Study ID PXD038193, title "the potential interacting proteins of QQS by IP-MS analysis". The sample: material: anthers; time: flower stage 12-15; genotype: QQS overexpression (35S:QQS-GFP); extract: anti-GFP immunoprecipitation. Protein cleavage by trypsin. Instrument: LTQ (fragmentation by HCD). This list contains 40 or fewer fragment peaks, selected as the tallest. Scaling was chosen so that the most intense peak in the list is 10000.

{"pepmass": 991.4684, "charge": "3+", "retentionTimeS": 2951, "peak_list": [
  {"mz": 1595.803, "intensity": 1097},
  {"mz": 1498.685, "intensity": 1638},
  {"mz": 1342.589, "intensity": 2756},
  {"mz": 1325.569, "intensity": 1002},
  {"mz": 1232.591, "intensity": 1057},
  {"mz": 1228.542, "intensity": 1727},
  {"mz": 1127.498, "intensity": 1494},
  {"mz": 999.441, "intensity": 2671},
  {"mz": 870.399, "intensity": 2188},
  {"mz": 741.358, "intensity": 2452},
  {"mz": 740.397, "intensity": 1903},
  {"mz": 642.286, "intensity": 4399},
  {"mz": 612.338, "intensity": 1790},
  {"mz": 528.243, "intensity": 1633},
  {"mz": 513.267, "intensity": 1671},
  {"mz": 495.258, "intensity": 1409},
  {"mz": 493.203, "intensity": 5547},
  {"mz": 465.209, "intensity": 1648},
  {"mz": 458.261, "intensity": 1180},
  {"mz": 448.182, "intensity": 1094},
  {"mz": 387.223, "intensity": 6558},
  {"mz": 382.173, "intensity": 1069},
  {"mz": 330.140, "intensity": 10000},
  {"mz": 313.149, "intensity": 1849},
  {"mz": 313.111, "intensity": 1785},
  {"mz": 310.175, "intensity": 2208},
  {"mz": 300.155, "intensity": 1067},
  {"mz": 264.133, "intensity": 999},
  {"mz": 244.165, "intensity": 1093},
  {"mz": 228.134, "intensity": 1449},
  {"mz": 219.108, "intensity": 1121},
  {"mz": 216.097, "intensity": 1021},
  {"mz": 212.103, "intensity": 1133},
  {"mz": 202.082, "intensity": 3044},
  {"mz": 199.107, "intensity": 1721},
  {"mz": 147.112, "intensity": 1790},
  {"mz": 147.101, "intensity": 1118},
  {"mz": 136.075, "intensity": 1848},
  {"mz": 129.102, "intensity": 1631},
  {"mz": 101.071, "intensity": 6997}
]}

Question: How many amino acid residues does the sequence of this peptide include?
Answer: 25 amino acid residues.

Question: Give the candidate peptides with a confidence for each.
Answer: SNQYPNTSLVQIEGVNTQEEVNW[Dioxidation]YK, high, 90%

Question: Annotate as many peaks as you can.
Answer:
101.071	immonium Q
129.102	y(1)-H2O
136.075	immonium Y
147.112	y(1)
202.082	b(2)
212.103	int. PN
216.097	int. NT
228.134	int. VQ
300.155	int. IEG
310.175	y(2)
313.111	b(3)-NH3
313.149	int. PNT
330.140	b(3)
465.209	a(4)
493.203	b(4)
513.267	int. PNTSL
528.243	y(3)
612.338	int. PNTSLV
642.286	y(4)
741.358	y(5)
870.399	y(6)
999.441	y(7)
1127.498	y(8)
1228.542	y(9)
1232.591	b(11)
1325.569	y(10)-NH3
1342.589	y(10)
1498.685	y(12)

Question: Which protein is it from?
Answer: Large ribosomal subunit protein eL33y (RPL35AC, Q9C912), residues 26 to 50 (not unique: other genes encoding it, 1).

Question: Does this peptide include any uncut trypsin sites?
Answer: There are none.

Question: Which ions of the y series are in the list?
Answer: y1, y2, y3, y4, y5, y6, y7, y8, y9, y10 and y12.

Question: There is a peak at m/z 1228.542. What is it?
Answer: m/z 1228.542, ion y(9), the last 9 residues (TQEEVNWYK), charge 1+.